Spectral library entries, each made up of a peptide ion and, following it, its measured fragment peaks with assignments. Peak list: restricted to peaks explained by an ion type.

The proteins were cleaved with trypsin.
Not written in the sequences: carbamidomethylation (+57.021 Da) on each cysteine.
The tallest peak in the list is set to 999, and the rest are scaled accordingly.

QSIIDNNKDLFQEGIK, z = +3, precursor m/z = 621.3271
129.102|999 (y1-H2O),
130.087|248 (y1-NH3),
143.118|149 (int(GI-CO)),
147.113|507 (y1),
159.077|118 (int(EG-CO)),
171.113|144 (int(GI)),
173.129|211 (int(SI-CO)),
183.113|131 (int(SI-H2O)),
187.071|61 (int(EG)),
188.103|95 (a2),
198.087|232 (b2-H2O),
199.072|60 (b2-NH3),
199.180|231 (int(II-CO)),
201.123|385 (int(SI)),
216.098|280 (b2),
227.177|96 (int(II)),
229.119|156 (int(ID)),
233.166|105 (int(LF-CO)),
261.159|55 (int(LF)),
311.169|186 (b3-H2O),
317.220|196 (y3),
329.183|99 (b3),
424.258|101 (b4-H2O),
446.263|140 (y4),
505.746|176 (b9-H2O++),
557.296|50 (b5),
574.319|151 (y5),
596.330|98 (y10++),
615.322|603 (prec-H2O+++),
644.831|50 (b11++),
653.345|309 (y11++),
702.349|175 (y12-NH3++),
710.857|563 (y12++),
721.392|402 (y6),
758.893|112 (y13-NH3++),
767.398|472 (y13++),
823.944|168 (y14++),
834.471|288 (y7),
867.456|97 (y15++),
949.499|518 (y8),
1011.474|143 (b9-NH3),
1077.593|55 (y9)
Reliability: near certain, 99%

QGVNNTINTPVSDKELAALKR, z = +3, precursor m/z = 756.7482
168.077|55 (b2-H2O),
175.120|295 (y1),
185.128|51 (int(LA)),
186.087|211 (b2),
216.097|109 (int(NT)),
268.129|175 (b3-NH3),
285.155|269 (b3),
329.182|49 (int(NTI)),
381.185|53 (b4-H2O),
382.170|56 (b4-NH3),
399.191|95 (b4),
464.800|127 (y8++),
487.334|105 (y4),
496.218|105 (b5-NH3),
558.372|138 (y5),
565.832|184 (y10++),
596.275|49 (b6-H2O),
597.264|165 (b6-NH3),
663.891|702 (y12++),
671.456|180 (y6),
709.358|106 (b7-H2O),
714.409|389 (y13++),
750.746|999 (prec-H2O+++),
762.432|51 (y14-H2O++),
762.931|203 (y14-NH3++),
771.438|658 (y14++),
800.502|226 (y7),
823.398|48 (b8-H2O),
827.978|419 (y15++),
869.976|51 (y16-NH3++),
878.507|354 (y16++),
924.446|145 (b9-H2O),
927.009|128 (y17-NH3++),
928.589|95 (y8),
935.527|251 (y17++),
984.031|171 (y18-NH3++),
992.547|406 (y18++),
1042.070|115 (y19++),
1070.577|103 (y20++),
1130.652|253 (y10),
1322.642|138 (b13-H2O),
1323.628|123 (b13-NH3),
1326.782|320 (y12)
Reliability: near certain, 99%

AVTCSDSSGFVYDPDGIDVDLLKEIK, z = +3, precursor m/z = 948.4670
244.166|138 (a3),
260.197|202 (y2),
272.159|194 (b3),
464.146|133 (int(TCSD)),
517.336|96 (y4),
727.908|713 (y13++),
743.506|107 (y6),
785.421|125 (y14++),
858.531|121 (y7),
866.949|215 (y15++),
916.495|217 (y16++),
957.607|116 (y8),
1018.529|176 (y18++),
1062.047|142 (y19++),
1072.634|291 (y9),
1105.555|261 (y20++),
1154.551|102 (y21-NH3++),
1163.081|107 (y21++),
1197.574|119 (y22-H2O++),
1206.606|253 (y22++),
1242.744|219 (y11),
1286.622|109 (y23++),
1454.811|999 (y13),
1569.846|234 (y14),
1732.898|250 (y15)
Reliability: very likely, 90%

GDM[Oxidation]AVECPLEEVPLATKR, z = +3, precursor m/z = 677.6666
175.119|161 (y1),
256.093|57 (b3-CH4SO),
302.080|55 (b3-H2O),
318.148|54 (int(M[Oxidation]AV)),
320.091|329 (b3),
340.186|92 (int(PLE)),
343.222|199 (y6++),
363.132|60 (a4),
373.118|57 (b4-H2O),
391.128|163 (b4),
426.198|62 (b5-CH4SO),
462.203|66 (a5),
469.228|91 (int(PLEE)),
475.296|68 (y4),
490.196|72 (b5),
500.220|53 (int(ECPL)),
568.295|54 (int(PLEEV)),
588.380|33 (y5),
626.869|324 (y11++),
685.436|999 (y6),
706.882|237 (y12++),
762.895|67 (y13-NH3++),
771.405|145 (y13++),
779.266|69 (b7),
784.512|140 (y7),
820.939|107 (y14++),
856.462|99 (y15++),
913.547|233 (y8),
1042.592|253 (y9),
1252.733|241 (y11)
Reliability: near certain, 99%

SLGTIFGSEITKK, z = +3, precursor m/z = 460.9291
102.055|86 (immonium E),
120.081|666 (immonium F),
129.102|399 (y1-H2O),
130.086|136 (y1-NH3),
147.112|296 (y1),
173.128|999 (a2),
183.113|27 (b2-H2O),
201.123|206 (b2),
230.150|47 (a3),
240.134|39 (b3-H2O),
258.144|26 (b3),
275.208|64 (y2),
376.255|59 (y3),
511.798|76 (y9++),
581.825|45 (y11-H2O++),
590.830|107 (y11++),
705.413|44 (y6),
762.437|225 (y7),
909.503|303 (y8)
Reliability: near certain, 99%

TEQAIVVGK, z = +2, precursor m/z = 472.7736
72.081|674 (immonium V),
74.061|212 (a1),
84.045|177 (immonium E-H2O),
84.081|279 (immonium K-NH3),
86.097|999 (immonium L/I),
101.071|413 (immonium Q),
102.055|105 (immonium E),
129.102|602 (y1-H2O),
130.086|102 (y1-NH3),
147.113|291 (y1),
186.123|89 (y2-H2O),
187.107|27 (y2-NH3),
203.102|910 (a2),
204.134|380 (y2),
213.087|76 (b2-H2O),
231.097|499 (b2),
284.196|97 (int(AIV)),
303.202|323 (y3),
359.156|40 (b3),
402.270|222 (y4),
412.253|85 (int(QAIV)),
430.194|31 (b4),
515.355|129 (y5),
586.391|249 (y6),
697.426|154 (y7-NH3),
714.451|319 (y7)
Reliability: near certain, 99%